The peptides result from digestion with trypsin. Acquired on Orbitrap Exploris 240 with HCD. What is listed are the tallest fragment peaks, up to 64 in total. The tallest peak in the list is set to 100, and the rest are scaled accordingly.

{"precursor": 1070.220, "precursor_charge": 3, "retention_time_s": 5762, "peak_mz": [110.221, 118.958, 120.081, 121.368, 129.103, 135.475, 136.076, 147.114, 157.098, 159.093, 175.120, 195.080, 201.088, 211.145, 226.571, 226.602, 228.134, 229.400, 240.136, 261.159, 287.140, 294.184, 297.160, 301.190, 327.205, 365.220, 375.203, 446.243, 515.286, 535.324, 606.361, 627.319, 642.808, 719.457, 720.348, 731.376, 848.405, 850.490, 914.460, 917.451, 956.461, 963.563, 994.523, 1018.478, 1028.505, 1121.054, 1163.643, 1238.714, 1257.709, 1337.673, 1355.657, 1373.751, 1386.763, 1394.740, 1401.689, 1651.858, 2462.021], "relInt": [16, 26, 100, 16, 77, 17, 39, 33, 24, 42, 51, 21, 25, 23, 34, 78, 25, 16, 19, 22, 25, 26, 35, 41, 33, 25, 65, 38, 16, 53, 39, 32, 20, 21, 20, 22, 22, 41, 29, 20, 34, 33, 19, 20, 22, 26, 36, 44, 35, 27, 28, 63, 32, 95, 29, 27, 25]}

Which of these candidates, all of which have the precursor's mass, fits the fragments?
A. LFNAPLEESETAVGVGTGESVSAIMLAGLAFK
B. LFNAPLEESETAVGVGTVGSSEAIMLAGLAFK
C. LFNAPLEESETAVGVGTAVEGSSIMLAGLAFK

Candidate B: LFNAPLEESETAVGVGTVGSSEAIMLAGLAFK. Per candidate, the matched b and y ions number 14 for A, 16 for B and 14 for C.

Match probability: 0.99
Peak annotations: 120.08: imm. F, 129.10: y1-H2O, 147.11: y1, 228.13: internal AVG, 261.16: b2, 294.18: y2, 327.21: internal AVGV, 365.22: y3, 375.20: b3, 446.24: b4, 535.32: y5, 606.36: y6, 719.46: y7, 850.49: y8, 914.46: b8, 963.56: y9, 1163.64: y11, 1394.74: y14, 1401.69: b13, 1651.86: y17